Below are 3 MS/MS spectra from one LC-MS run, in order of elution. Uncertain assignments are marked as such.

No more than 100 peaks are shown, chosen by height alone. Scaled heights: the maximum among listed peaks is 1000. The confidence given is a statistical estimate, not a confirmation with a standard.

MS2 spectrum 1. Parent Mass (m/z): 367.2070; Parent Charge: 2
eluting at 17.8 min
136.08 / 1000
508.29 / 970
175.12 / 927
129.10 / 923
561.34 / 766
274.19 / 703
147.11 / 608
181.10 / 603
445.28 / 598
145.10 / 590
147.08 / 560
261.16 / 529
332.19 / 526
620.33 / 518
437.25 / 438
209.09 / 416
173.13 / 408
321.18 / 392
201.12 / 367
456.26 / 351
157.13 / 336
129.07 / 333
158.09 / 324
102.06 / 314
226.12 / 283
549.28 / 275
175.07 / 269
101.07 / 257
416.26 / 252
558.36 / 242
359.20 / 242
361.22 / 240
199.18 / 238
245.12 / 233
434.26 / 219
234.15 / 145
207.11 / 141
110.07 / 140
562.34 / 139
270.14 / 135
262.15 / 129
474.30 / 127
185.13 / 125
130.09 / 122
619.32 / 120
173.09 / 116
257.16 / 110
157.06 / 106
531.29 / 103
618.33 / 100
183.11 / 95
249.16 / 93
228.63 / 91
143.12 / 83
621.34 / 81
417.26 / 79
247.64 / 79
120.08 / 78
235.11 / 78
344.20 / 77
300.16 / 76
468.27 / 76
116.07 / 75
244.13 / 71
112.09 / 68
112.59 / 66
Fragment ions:
| m/z | ion |
|---|---|
| 147.11 | y1 +K |
| 234.15 | y2 +S |
| 321.18 | y3 +S |
| 434.26 | y4 +L |
| 549.28 | y5 +D |
| 620.33 | y6 +A |
| 185.13 | b2 +IA |
| 300.16 | b3 +D |
| 129.10 | y1-H2O |
| 130.09 | y1-NH3 |
| 157.13 | a2 |
Putative IDs:
1. IADLSSK, 90%
Modifications: none
Elemental formula: C31H56N8O12
Mass error: -3.2 ppm
Protein match: DNA ligase 3 (LIG3, P49916)
Position in protein: 181-187
Neutral mass: 732.399 Da
Cleavage: one end was not made by the enzyme

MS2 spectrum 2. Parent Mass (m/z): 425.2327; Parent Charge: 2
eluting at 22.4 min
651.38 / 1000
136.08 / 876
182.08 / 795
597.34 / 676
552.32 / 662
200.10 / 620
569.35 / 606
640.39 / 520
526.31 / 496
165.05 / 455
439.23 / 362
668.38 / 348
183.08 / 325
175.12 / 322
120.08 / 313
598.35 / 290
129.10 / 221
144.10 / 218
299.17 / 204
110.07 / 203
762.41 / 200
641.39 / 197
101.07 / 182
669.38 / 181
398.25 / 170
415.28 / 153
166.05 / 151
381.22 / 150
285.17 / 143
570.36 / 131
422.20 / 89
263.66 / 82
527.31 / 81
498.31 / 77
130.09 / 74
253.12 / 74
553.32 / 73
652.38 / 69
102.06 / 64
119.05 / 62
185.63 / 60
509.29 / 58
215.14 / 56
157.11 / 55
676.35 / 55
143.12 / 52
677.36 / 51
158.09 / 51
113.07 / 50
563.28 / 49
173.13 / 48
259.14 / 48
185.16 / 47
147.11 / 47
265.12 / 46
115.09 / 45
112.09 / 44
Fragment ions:
| m/z | ion |
|---|---|
| 182.08 | y1 +Y |
| 253.12 | y2 +A |
| 285.17 | b2 +RQ |
| 398.25 | b3 +I |
| 526.31 | b4 +Q |
| 263.66 | b4(2+) |
| 597.34 | b5 +A |
| 299.17 | b5(2+) |
| 668.38 | b6 +A |
| 381.22 | b3-NH3 |
| 509.29 | b4-NH3 |
| 498.31 | a4 |
| 569.35 | a5 |
| 640.39 | a6 |
| 101.07 | imm(Q) |
| 112.09 | imm(R-NH3) |
| 136.08 | imm(Y) |
| 527.31 | b4 13C |
| 570.36 | a5 13C |
| 598.35 | b5 13C |
| 641.39 | a6 13C |
| 669.38 | b6 13C |
Putative IDs:
1. RQIQAAY, 95%
Modifications: none
Elemental formula: C37H60N12O11
Mass error: +0.5 ppm
Protein match: Poly [ADP-ribose] polymerase 1 (PARP1, P09874)
Position in protein: 704-710
Neutral mass: 848.451 Da
Cleavage: one end was not made by the enzyme

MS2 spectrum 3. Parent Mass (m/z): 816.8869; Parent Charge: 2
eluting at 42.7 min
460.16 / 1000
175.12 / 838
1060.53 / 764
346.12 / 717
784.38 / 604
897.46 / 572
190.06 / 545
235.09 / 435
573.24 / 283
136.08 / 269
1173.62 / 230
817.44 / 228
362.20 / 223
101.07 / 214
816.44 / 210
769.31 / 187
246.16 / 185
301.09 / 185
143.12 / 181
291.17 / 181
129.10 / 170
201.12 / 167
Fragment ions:
| m/z | ion |
|---|---|
| 291.17 | y3 +GSK |
| 362.20 | y4 +A |
| 784.38 | y8 |
| 897.46 | y9 +L |
| 1060.53 | y10 +Y |
| 1173.62 | y11 +I |
| 346.12 | b2 +(+57.02)-C(+57.02)Q |
| 460.16 | b3 +N |
| 573.24 | b4 +I |
| 129.10 | y1-H2O |
| 190.06 | a1 |
| 101.07 | imm(Q) |
| 136.08 | imm(Y) |
Putative IDs:
1. (+57.02)-C(+57.02)QNIYLTTGYAGSK, 70%
Neutral mass: 1631.759 Da

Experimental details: The sample under study is from Homo sapiens. The study examines how NLRP6 regulates PTEN stability through autophagic degradation of p85α. NLRP6-neighbouring proteins were identified by APEX2 proximity labelling with streptavidin enrichment. Ubiquitination of p85α was detected by anti-Flag immunoprecipitation of Flag-tagged p85α followed by GeLC-MS/MS. The single run provided is the p85α ubiquitination analysis. The sample: treatment: Flag-p85α plasmid transfection; extract: anti-Flag immunoprecipitation, SDS-PAGE in-gel digest. Protease for the digest: trypsin. The instrument was Q Exactive, and the fragmentation method was HCD.